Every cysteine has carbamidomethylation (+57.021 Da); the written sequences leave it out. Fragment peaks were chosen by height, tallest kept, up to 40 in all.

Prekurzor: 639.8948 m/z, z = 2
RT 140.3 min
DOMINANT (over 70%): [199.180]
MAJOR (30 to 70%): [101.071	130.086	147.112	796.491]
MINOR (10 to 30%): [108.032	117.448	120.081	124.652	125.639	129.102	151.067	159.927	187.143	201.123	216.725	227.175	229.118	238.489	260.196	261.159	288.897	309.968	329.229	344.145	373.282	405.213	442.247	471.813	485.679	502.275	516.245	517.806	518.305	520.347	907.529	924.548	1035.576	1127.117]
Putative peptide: LLQQYLFLLK - 0.99
PTMs: none | Calculated mass: 1277.7747 Da | Mass error: +0.2 ppm | Intensity explained: 55% | Backbone bonds with an ion: 7 of 9 | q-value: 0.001 | Protein match: Peroxisomal membrane protein 2 (PXMP2, A0A671XCY6) | Location: 17-26 | Taxon: Sparus aurata | Observed mass: 1277.775 Da
Ions assigned: 101.071 is immonium Q | 120.081 is immonium F | 129.102 is y1-H2O | 130.086 is y1-NH3 | 147.112 is y1 | 199.180 is a2 | 227.175 is b2 | 260.196 is y2 | 261.159 is LF internal | 373.282 is y3 | 405.213 is QYL internal | 520.347 is y4 | 796.491 is y6 | 907.529 is y7-NH3 | 924.548 is y7 | 1035.576 is y8-NH3

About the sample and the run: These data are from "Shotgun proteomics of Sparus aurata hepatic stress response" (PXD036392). Source species: Sparus aurata. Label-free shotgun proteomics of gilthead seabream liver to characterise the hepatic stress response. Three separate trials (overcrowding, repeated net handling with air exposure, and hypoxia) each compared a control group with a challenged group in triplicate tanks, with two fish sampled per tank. Recorded for this sample: material: liver; trial: net handling; time: 45 days. The proteins were cleaved with trypsin. Instrument | Q Exactive.